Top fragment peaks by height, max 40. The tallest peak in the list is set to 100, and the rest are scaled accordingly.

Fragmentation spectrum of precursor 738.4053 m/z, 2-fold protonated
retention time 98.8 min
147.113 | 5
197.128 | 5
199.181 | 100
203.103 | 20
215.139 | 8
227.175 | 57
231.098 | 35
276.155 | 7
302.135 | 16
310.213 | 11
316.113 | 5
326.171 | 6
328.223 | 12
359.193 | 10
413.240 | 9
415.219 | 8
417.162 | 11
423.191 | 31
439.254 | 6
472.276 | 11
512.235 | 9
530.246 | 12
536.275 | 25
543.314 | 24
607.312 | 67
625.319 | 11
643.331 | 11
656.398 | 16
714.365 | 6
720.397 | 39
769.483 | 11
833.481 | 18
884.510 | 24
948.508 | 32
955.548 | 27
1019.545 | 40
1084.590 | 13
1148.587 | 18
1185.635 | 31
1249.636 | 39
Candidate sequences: {"LLTEADLIALM[Oxidation]EK": "very high"}
Share of listed intensity explained: 96% | Bonds covered: 11 of 12 | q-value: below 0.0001 | Protein's organism: Homo sapiens | Precursor neutral mass: 1474.796 Da
Fragment matches: y1+ (147.113); int LT-H2O (197.128); a2+ (199.181); int TE-CO (203.103); int LT (215.139); b2+ (227.175); int TE (231.098); y2+ (276.155); int TEA (302.135); b3-H2O+ (310.213); int EAD (316.113); b3+ (328.223); y3-CH4SO+ (359.193); int ADLI (413.240); int LTEA (415.219); int TEAD (417.162); y3+ (423.191); b4-H2O+ (439.254); y4-CH4SO+ (472.276); y4+ (536.275); y5-CH4SO+ (543.314); y5+ (607.312); y11++ (625.319); b6+ (643.331); y6-CH4SO+ (656.398); y6+ (720.397); y7-CH4SO+ (769.483); y7+ (833.481); y8-CH4SO+ (884.510); y8+ (948.508); y9-CH4SO+ (955.548); y9+ (1019.545); y10-CH4SO+ (1084.590); y10+ (1148.587); y11-CH4SO+ (1185.635); y11+ (1249.636)

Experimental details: Organism: Homo sapiens. Proteolysis: trypsin. How were the spectra acquired? On Orbitrap Exploris 480, using HCD.